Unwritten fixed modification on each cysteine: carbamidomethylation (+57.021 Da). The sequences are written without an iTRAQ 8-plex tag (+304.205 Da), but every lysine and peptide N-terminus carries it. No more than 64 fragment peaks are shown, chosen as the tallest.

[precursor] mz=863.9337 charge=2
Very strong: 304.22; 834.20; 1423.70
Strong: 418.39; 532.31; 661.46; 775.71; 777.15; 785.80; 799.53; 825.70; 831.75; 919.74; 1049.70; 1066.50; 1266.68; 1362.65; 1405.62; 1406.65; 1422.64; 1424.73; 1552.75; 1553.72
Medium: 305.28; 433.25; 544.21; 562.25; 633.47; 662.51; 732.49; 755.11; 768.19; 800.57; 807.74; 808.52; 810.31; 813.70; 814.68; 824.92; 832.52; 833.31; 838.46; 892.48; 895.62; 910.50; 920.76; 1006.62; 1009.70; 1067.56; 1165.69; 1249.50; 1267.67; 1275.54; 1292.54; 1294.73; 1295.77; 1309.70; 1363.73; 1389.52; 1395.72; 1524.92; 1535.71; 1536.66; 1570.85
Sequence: LNEAYNREEER (0.99)
Elemental formula: C65[13C]7H115N22[15N]O26
Theoretical neutral mass: 1725.8589 Da
Mass error: -3.5 ppm
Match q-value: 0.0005
Observed mass: 1725.853 Da
Order taken from the database: none
Fragment matches: 1423.70 b9, 304.22 y2, 661.46 b3, 1424.73 b9 M+1, 1552.75 b10, 1066.50 y8, 777.15 b10++, 1553.72 b10 M+1, 532.31 b2, 418.39 b1, 1266.68 a8, 732.49 b4, 1294.73 b8, 433.25 y3, 1067.56 y8 M+1, 1295.77 b8 M+1, 633.47 a3, 895.62 b5, 562.25 y4, 1165.69 b7, 662.51 b3 M+1, 1536.66 b10-NH3 M+1, 1309.70 y10, 1009.70 b6, 1395.72 a9, 1535.71 b10-NH3, 544.21 y4-H2O

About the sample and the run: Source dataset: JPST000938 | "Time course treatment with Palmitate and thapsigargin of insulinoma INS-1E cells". This sample is of Rattus rattus origin. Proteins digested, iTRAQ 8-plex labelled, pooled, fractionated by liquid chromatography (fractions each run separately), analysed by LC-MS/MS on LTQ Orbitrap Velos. Experimental condition: material: INS-1E insulinoma cells; strain: INS-1E. The protein sample was treated with trypsin for digestion. Acquired on LTQ Orbitrap Velos with CID. MS2 resolution: low (0.5 m/z tolerance).